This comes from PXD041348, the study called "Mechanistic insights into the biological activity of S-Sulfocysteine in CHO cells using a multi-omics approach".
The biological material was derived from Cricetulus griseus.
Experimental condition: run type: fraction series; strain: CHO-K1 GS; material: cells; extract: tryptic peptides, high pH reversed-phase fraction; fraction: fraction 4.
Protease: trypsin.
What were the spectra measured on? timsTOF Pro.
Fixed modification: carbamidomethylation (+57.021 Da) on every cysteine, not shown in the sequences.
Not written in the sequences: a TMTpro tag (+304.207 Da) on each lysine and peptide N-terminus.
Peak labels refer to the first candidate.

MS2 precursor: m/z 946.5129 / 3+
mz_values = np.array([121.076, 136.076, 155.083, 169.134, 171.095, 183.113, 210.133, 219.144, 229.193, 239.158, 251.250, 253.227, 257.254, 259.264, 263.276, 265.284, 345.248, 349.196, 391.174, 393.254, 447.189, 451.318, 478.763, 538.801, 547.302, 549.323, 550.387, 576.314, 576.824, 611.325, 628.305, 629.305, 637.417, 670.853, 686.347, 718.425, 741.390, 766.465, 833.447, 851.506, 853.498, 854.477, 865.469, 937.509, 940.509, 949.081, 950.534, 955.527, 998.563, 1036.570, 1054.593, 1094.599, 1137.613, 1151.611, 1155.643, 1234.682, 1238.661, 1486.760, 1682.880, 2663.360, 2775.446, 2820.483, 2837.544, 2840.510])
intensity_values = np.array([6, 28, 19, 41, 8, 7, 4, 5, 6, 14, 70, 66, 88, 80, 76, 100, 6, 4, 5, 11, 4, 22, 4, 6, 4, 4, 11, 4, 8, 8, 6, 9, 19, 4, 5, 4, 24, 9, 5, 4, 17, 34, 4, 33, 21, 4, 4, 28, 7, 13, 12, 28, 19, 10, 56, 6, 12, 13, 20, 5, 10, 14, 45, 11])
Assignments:
Y immonium: 136.076
y1: 451.318
y8-H2O++: 538.801
y2: 550.387
y9++: 576.314
y10-NH3++: 611.325
b2: 628.305
y3: 637.417
b3: 741.390
y4: 766.465
y14-NH3++: 833.447
y5: 853.498
b4: 854.477
b5-H2O: 937.509
y6: 940.509
b5: 955.527
b6-H2O: 1036.570
b6: 1054.593
y8: 1094.599
b7-H2O: 1137.613
y9: 1151.611
b7: 1155.643
b8-H2O: 1234.682
y10: 1238.661
y12: 1486.760
y14: 1682.880
Best hit: CYLITVTPVFTSGPGSSESVK
Confidence in the match: 99%
Modifications: only the fixed ones
Formula: C115[13C]14H207N25[15N]4O39S
Error: -0.3 ppm
Bonds covered: 16 of 20
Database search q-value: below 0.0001
Protein match: Interleukin-6 receptor subunit beta (Il6st, G3HHX0)
Residues: 486-506
Organism: Cricetulus griseus
Precursor neutral mass: 2836.517 Da
Order not shown by the fragments: C1-Y2, P8-V9, F10-T11, P14-G15